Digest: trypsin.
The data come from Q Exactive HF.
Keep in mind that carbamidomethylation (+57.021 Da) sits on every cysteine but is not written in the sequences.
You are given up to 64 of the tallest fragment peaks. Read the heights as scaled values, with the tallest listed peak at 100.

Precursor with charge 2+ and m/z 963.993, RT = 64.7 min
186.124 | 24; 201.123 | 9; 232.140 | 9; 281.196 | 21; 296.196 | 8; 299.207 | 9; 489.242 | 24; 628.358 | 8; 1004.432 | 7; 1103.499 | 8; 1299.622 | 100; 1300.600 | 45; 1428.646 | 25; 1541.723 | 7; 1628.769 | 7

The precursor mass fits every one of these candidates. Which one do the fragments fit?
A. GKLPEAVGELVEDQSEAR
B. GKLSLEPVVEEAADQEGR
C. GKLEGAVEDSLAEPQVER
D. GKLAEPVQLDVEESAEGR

B = GKLSLEPVVEEAADQEGR.

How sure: very high, 99%
Explained peaks:
186.124,b2
201.123,internal LS
232.140,y2
281.196,b3-H2O
296.196,internal PVV
299.207,b3
489.242,y4
628.358,b6
1004.432,y9
1103.499,y10
1299.622,y12
1428.646,y13
1541.723,y14
1628.769,y15